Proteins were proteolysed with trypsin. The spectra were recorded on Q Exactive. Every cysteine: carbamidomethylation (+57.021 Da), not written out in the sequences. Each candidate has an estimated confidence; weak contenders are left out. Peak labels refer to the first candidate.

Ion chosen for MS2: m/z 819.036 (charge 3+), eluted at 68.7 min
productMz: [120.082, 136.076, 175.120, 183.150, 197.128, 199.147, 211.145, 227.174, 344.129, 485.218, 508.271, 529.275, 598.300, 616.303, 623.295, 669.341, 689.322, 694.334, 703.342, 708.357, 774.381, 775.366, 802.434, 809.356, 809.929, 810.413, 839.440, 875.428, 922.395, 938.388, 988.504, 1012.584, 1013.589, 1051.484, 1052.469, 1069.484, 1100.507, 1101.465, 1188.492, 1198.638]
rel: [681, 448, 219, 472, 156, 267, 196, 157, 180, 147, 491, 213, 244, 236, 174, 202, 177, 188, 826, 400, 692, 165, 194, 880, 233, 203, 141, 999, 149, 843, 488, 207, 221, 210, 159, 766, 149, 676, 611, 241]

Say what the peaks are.
175.12 is y1 +R, 508.27 is y3 +FW, 623.30 is y4 +D, 694.33 is y5 +A, 809.36 is y6 +D, 938.39 is y7 +E, 1101.47 is y8 +Y, 1188.49 is y9 +S, 485.22 is b4, 598.30 is b5 +L, 669.34 is b6 +A, 839.44 is b8 +GI, 1069.48 is b10 +DD, 708.36 is b7-H2O, 1051.48 is b10-H2O, 120.08 is imm F, 136.08 is imm Y

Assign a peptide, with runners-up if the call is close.
EAFHLAGIDDPTSYEDADFWR
Match probability: 0.99
Lower-ranked matches: none found
Probable second peptide in the scan: MTEIGFNEFSTPILTASSPEGAR/3 at m/z 819.07, with 529.28 is y5, 616.30 is y6, 703.34 is y7, 875.43 is y9, 922.40 is b8, 988.50 is y10, 1198.64 is y12